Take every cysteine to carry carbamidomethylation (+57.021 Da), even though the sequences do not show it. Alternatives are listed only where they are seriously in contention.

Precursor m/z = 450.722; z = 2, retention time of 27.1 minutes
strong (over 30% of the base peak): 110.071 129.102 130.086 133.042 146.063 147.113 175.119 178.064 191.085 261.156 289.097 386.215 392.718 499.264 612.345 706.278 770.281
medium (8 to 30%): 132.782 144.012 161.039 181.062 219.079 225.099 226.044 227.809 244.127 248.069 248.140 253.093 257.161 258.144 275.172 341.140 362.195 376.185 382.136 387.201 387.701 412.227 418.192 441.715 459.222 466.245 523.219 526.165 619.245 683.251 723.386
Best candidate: CQLSHQK
Confidence: very strong, 99%
Next best: nothing close
Chemical formula: C36H61N13O12S | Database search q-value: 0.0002
What each peak is: 110.07 (Imm-H), 129.10 (y1-H2O), 130.09 (y1-NH3), 133.04 (a1), 147.11 (y1), 257.16 (y2-H2O), 258.14 (y2-NH3), 275.17 (y2), 289.10 (b2), 362.20 (y6-NH3 2+), 412.23 (y3), 441.72 (precursor-H2O 2+), 499.26 (y4), 612.35 (y5), 723.39 (y6-NH3)
Apparently also in the isolation window: MSCM[+15.9949]DNK [z=2] - 219.08 (b2), 261.16 (y2), 376.19 (y3), 523.22 (y4), 683.25 (y5), 770.28 (y6)

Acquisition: Sample from Mus musculus. Cleaved with trypsin. Spectra from Orbitrap Exploris 480, fragmentation method HCD.